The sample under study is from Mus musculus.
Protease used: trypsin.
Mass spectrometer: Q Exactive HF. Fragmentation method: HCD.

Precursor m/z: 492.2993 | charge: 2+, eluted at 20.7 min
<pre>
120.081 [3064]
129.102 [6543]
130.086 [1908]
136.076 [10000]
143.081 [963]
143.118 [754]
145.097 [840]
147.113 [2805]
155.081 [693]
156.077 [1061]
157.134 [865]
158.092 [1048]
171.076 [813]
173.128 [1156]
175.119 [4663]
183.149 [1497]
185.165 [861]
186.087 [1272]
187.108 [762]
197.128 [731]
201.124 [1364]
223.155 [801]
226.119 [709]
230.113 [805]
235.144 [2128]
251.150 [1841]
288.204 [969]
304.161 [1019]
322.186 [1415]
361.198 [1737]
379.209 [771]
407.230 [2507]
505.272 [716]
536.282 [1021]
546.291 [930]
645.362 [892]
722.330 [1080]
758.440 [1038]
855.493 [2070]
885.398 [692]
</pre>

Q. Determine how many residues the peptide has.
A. Its length is 8 residues.

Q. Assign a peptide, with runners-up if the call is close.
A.
* KPLEVELR (0.99)

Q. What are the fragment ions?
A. 175.119 (y1 +R) | 288.204 (y2 +L) | 645.362 (y5 +EVE) | 758.440 (y6 +L) | 855.493 (y7 +P) | 158.092 (y1-17)

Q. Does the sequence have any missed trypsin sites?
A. No missed sites.

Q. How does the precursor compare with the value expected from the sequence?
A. With a calculated m/z of 492.2978, the error comes to +3.0 ppm.

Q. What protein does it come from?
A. Transmembrane emp24 domain-containing protein 10 (Tmed10, Q9D1D4), residues 145 to 152.